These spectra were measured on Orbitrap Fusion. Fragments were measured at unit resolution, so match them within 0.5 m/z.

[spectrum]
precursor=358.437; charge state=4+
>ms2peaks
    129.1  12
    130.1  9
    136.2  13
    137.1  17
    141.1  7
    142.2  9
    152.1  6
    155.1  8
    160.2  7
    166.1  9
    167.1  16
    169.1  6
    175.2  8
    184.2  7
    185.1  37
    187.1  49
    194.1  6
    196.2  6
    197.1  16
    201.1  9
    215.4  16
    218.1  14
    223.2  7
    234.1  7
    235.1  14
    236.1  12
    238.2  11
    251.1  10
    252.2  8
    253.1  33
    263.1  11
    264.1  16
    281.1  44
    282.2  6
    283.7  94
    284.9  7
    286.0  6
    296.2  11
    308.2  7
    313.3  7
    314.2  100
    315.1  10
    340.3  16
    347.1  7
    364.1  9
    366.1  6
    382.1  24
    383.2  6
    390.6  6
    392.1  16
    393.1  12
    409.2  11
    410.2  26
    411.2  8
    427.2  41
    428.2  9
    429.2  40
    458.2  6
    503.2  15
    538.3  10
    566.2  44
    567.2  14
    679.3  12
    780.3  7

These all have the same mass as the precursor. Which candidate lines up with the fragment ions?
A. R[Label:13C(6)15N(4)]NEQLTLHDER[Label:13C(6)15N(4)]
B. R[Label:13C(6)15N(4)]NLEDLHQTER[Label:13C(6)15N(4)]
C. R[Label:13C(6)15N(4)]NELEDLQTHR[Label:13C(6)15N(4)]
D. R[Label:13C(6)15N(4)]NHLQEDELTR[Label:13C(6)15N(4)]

Option A. Count of matched b and y ions: 14 for A, 6 for B, 7 for C and 6 for D.

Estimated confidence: 0.99
Ion assignments:
  185.1 y1
  314.2 y2
  429.2 y3
  566.2 y4
  283.7 y4^2
  679.3 y5
  340.3 y5^2
  780.3 y6
  390.6 y6^2
  281.1 b2
  141.1 b2^2
  410.2 b3
  538.3 b4
  167.1 y1-H2O
  296.2 y2-H2O
  263.1 b2-H2O
  264.1 b2-NH3
  392.1 b3-H2O
  253.1 a2
  567.2 y4 13C